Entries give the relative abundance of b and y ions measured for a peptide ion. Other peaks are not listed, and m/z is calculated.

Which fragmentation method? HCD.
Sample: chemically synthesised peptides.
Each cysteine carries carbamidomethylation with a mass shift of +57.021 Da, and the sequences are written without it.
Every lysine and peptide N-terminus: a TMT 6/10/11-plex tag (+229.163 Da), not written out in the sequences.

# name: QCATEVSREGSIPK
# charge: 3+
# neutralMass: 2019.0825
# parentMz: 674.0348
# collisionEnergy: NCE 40
237.1679 / 5.75 y2^2+ | 358.2288 / 20.69 b1 | 376.2757 / 20.69 y1 | 473.3285 / 100.00 y2 | 518.2595 / 11.49 b2
551.8245 / 3.45 y8^2+ | 581.2979 / 6.90 b8^2+ | 586.4125 / 4.60 y3 | 589.2966 / 11.49 b3 | 601.3588 / 12.65 y9^2+
645.8191 / 2.30 b9^2+ | 665.8801 / 2.30 y10^2+ | 673.4446 / 3.45 y4 | 690.3442 / 12.65 b4 | 716.4039 / 3.45 y11^2+
717.8459 / 9.20 b11^2+ | 730.4661 / 10.35 y5 | 751.9224 / 4.60 y12^2+ | 774.3879 / 4.60 b12^2+ | 819.3868 / 34.47 b5
822.9143 / 2.30 b13^2+ | 831.9377 / 19.54 y13^2+ | 859.5087 / 6.90 y6 | 918.4553 / 14.94 b6 | 1005.4872 / 6.90 b7
1102.6418 / 2.30 y8 | 1434.6844 / 2.30 b11 | 1547.7686 / 1.15 b12
END

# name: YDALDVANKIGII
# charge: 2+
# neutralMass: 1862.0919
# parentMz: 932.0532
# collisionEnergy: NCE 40
393.2336 / 22.00 b1 | 508.2605 / 100.00 b2 | 579.2976 / 35.01 b3 | 692.3817 / 18.99 b4 | 724.9111 / 39.99 b9^2+
772.5494 / 8.00 y5 | 781.4531 / 12.00 b10^2+ | 807.4086 / 85.01 b5 | 809.9639 / 22.00 b11^2+ | 866.5059 / 4.00 b12^2+
886.5923 / 8.00 y6 | 906.4770 / 20.00 b6 | 957.6295 / 8.00 y7 | 977.5141 / 14.00 b7 | 1056.6979 / 7.00 y8
1091.5570 / 11.00 b8 | 1171.7247 / 3.00 y9 | 1284.8088 / 1.00 y10 | 1355.8459 / 2.00 y11
END

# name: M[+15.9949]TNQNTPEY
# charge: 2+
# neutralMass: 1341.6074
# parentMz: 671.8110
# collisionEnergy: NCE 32
182.0812 / 7.00 y1 | 311.1237 / 7.00 y2 | 377.2056 / 10.00 b1 | 408.1765 / 100.00 y3 | 478.2533 / 7.00 b2
509.2242 / 7.00 y4 | 592.2962 / 18.99 b3 | 720.3548 / 33.01 b4 | 834.3977 / 62.01 b5 | 935.4454 / 91.02 b6
1161.5408 / 3.00 b8
END

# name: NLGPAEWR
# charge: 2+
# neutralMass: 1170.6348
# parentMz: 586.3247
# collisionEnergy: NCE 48
175.1190 / 81.98 y1 | 344.2131 / 100.00 b1 | 361.1983 / 70.02 y2 | 457.2972 / 29.00 b2 | 490.2408 / 2.00 y3
514.3187 / 60.99 b3 | 561.2780 / 1.00 y4 | 611.3714 / 7.00 b4 | 658.3307 / 4.00 y5 | 682.4086 / 10.00 b5
715.3522 / 6.00 y6 | 811.4511 / 4.00 b6 | 828.4363 / 3.00 y7
END

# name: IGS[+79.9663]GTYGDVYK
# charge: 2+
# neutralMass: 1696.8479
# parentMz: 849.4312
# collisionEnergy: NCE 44
343.2543 / 87.01 b1 | 376.2757 / 100.00 y1 | 400.2757 / 43.99 b2 | 539.3391 / 60.01 y2 | 638.4075 / 42.99 y3
753.4344 / 7.00 y4 | 810.4559 / 12.00 y5 | 973.5192 / 6.00 y6 | 1131.5884 / 4.00 y8
END

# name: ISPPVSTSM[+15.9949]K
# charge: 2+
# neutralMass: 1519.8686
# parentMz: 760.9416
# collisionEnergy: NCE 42
343.2543 / 100.00 b1 | 376.2757 / 37.99 y1 | 430.2863 / 98.00 b2 | 527.3391 / 6.00 b3 | 610.3431 / 4.00 y3
711.3909 / 3.00 y4 | 723.4603 / 13.00 b5 | 798.4229 / 8.00 y5 | 810.4922 / 8.00 b6 | 911.5400 / 4.00 b7
994.5441 / 2.00 y7 | 998.5720 / 4.00 b8 | 1091.5968 / 2.00 y8
END

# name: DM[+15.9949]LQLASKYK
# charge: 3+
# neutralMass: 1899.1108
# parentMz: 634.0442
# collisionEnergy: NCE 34
345.1971 / 100.00 b1 | 376.2757 / 81.01 y1 | 448.8021 / 23.00 y3^2+ | 492.2325 / 18.99 b2 | 492.3181 / 54.98 y4^2+
527.8367 / 50.00 y5^2+ | 539.3391 / 58.01 y2 | 584.3787 / 68.02 y6^2+ | 605.3166 / 16.00 b3 | 648.4080 / 41.99 y7^2+
681.3968 / 16.00 b8^2+ | 704.9500 / 38.99 y8^2+ | 733.3752 / 18.99 b4 | 762.9285 / 14.00 b9^2+ | 778.4677 / 11.00 y9^2+
846.4592 / 5.00 b5 | 896.5970 / 12.00 y3 | 917.4964 / 7.00 b6 | 983.6290 / 21.00 y4 | 1054.6661 / 14.00 y5
1167.7501 / 5.00 y6 | 1524.8496 / 13.00 b9
END

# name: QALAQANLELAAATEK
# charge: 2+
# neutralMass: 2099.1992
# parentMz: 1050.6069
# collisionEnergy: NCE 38
358.2288 / 81.98 b1 | 376.2757 / 66.99 y1 | 429.2659 / 100.00 b2 | 505.3183 / 28.00 y2 | 542.3500 / 85.99 b3
606.3660 / 37.01 y3 | 613.3871 / 58.01 b4 | 677.4031 / 31.01 y4 | 741.4457 / 46.00 b5 | 748.4402 / 31.01 y5
812.4828 / 23.00 b6 | 819.4774 / 27.00 y6 | 926.5257 / 24.00 b7 | 932.5614 / 20.00 y7 | 1039.6097 / 12.00 b8
1061.6040 / 12.00 y8 | 1168.6523 / 17.00 b9 | 1174.6881 / 7.00 y9 | 1281.7365 / 7.00 b10 | 1288.7310 / 8.00 y10
1352.7736 / 7.00 b11 | 1359.7681 / 7.00 y11 | 1423.8107 / 3.00 b12 | 1487.8267 / 3.00 y12 | 1494.8478 / 1.00 b13
1558.8638 / 4.00 y13 | 1742.9850 / 2.00 y15
END

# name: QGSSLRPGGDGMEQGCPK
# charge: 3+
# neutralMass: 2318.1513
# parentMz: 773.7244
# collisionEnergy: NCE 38
237.1679 / 7.93 y2^2+ | 358.2288 / 22.22 b1 | 376.2757 / 11.11 y1 | 429.7534 / 28.56 b6^2+ | 473.3285 / 85.69 y2
502.2823 / 7.93 b3 | 589.3143 / 12.70 b4 | 592.8147 / 100.00 b10^2+ | 633.3591 / 7.93 y3 | 690.3806 / 26.98 y4
702.3984 / 7.93 b5 | 751.3669 / 20.63 b13^2+ | 815.3962 / 9.52 b14^2+ | 818.4392 / 15.87 y5 | 865.9294 / 6.35 y14^2+
923.9223 / 11.11 b16^2+ | 947.4818 / 6.35 y6 | 981.4722 / 31.74 y17^2+ | 1135.5437 / 33.33 y8 | 1184.6221 / 6.35 b10
1461.6664 / 6.35 y12
END

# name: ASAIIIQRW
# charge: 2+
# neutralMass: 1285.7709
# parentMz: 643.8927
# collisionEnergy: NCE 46
205.0972 / 4.00 y1 | 301.2073 / 13.00 b1 | 361.1983 / 4.00 y2 | 388.2393 / 22.00 b2 | 459.2765 / 75.98 b3
489.2568 / 2.00 y3 | 572.3605 / 100.00 b4 | 602.3409 / 3.00 y4 | 685.4446 / 39.99 b5 | 715.4250 / 3.00 y5
798.5287 / 6.00 b6 | 828.5090 / 1.00 y6 | 899.5461 / 2.00 y7 | 986.5782 / 3.00 y8
END

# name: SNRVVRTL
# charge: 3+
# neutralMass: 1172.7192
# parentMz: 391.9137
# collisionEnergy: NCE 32
132.1019 / 50.00 y1 | 233.1496 / 25.00 y2 | 294.1768 / 75.00 b3^2+ | 317.2022 / 37.50 b1 | 343.7110 / 25.00 b4^2+
389.2507 / 25.00 y3 | 393.2452 / 50.00 b5^2+ | 431.2452 / 37.50 b2 | 488.3191 / 100.00 y4 | 587.3875 / 75.00 y5
END